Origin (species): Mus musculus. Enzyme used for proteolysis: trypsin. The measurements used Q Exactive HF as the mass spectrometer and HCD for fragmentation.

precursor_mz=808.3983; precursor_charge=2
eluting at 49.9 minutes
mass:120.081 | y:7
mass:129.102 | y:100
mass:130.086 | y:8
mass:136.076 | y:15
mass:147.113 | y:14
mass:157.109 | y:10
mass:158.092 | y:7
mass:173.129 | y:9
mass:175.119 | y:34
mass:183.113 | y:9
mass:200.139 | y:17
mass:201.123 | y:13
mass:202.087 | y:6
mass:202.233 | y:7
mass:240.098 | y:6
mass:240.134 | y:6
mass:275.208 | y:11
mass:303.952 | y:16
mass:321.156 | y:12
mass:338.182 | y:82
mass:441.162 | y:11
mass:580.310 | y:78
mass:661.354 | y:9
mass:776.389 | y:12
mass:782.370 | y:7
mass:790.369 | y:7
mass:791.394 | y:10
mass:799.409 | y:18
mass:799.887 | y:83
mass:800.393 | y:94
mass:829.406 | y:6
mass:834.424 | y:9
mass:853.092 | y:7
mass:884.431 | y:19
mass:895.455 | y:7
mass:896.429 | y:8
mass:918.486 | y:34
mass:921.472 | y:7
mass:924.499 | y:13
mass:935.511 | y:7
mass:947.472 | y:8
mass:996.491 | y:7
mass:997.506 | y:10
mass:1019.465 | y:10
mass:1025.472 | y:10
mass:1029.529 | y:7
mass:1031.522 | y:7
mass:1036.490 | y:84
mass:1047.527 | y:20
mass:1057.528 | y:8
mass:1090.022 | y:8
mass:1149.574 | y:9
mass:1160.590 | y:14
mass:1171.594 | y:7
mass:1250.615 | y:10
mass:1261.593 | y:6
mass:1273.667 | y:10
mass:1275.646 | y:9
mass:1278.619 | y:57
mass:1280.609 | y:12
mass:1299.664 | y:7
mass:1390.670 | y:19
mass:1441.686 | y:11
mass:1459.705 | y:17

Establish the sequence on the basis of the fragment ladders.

For the precursor at m/z 808.3983 in charge state 2+, the neutral mass is 1614.782 Da.

y ladder, read from the C-terminal end, beginning with water plus a proton (19.018):
y1 175.119: +156.101 = R
y2 338.182: +163.063 = Y
y4 580.310: +242.128 = possibly E + L/I, or K + N (order not shown)
y6 782.370: +202.060 = possibly A + M, or D + S (order not shown)
y7 895.455: +113.085 = L/I
y9 1171.594: +276.139 = possibly L/I + Y (order not shown)
y10 1299.664: +128.070 = Q
y11 1459.705: +160.041 = C(+57.02)
Step from the final y ion to the whole peptide (MH+): 156.08 = R

b ladder as read from the N-terminus, with a proton (1.007) as the base:
b ion 834.424: +833.417 = an unread stretch
b ion 921.472: +87.048 = S
b ion 1036.490: +115.018 = D
b ion 1149.574: +113.084 = L/I
b ion 1278.619: +129.045 = E
b ion 1441.686: +163.067 = Y
MH+ minus water minus the last b ion: 156.09 = R

Combined: RC(+57.02)Q[gap 276.139]LSDLEYR. These steps give only the mass of each gap. Each L may be isoleucine.

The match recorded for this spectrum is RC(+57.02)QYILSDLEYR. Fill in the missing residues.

Gap 276.139 -> YI (276.147)
The peptide's calculated mass is 1614.782 Da.

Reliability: 0.99
Fragment matches:
175.119  y1
338.182  y2
580.310  y4
782.370  y6
895.455  y7
1171.594  y9
1299.664  y10
1459.705  y11
834.424  b6
921.472  b7
1036.490  b8
1149.574  b9
1278.619  b10
1441.686  b11
157.109  y1-18
158.092  y1-17
321.156  y2-17
1019.465  b8-17
1261.593  b10-17
1250.615  a10
799.887  parent-17^2+
173.129  int(LS-28)
183.113  int(LS-18)
201.123  int(LS)
136.076  Imm-Y
800.393  parent-17^2+ M+1